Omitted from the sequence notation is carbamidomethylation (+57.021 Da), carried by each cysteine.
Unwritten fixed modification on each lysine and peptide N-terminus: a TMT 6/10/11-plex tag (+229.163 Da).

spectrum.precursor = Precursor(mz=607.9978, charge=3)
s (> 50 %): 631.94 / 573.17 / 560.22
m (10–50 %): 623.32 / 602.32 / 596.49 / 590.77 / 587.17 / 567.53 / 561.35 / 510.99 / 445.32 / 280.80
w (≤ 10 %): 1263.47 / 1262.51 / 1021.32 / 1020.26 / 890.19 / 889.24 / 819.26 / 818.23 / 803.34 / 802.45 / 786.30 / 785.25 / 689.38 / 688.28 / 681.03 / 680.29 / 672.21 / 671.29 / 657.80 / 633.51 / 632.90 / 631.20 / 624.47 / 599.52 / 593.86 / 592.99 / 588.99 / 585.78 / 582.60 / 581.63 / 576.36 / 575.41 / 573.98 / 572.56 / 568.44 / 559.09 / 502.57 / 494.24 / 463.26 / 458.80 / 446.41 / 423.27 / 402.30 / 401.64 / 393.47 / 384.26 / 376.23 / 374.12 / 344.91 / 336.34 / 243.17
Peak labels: 376.23 is y1 +K; 463.26 is y2 +S; 560.22 is y3 +P; 280.80 is y3++; 688.28 is y4 +Q; 802.45 is y5 +N; 576.36 is b4; 689.38 is b5 +L; 818.23 is b6 +E; 889.24 is b7 +A; 445.32 is b7++; 1020.26 is b8 +M; 510.99 is b8++; 1262.51 is b10 +NQ; 631.94 is b10++; 680.29 is b11++ +P; 567.53 is y8++ or b9++; 602.32 is precursor-H2O+++; 561.35 is y3 iso1; 819.26 is b6 iso1; 890.19 is b7 iso1; 1021.32 is b8 iso1; 1263.47 is b10 iso1
Peptide call: TSGTLEAMNQPSK
Conf.: 0.99
Other possibilities: none
Modified residues: only the fixed ones
Molecular formula: C71[13C]8H134N18[15N]2O26S
Precursor mass error: +0.4 ppm
From protein: Arf-GAP with SH3 domain, ANK repeat and PH domain-containing protein 2 (Asap2, Q7SIG6)
Location: 811-823
Precursor neutral mass: 1820.972 Da
Residues whose order the peaks leave open: T1-T4

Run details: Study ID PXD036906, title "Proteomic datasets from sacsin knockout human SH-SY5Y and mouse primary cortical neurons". The sample was sourced from Mus musculus. The proteins underwent trypsin digestion. Fragmented by CID. MS2 resolution: low (0.5 m/z tolerance).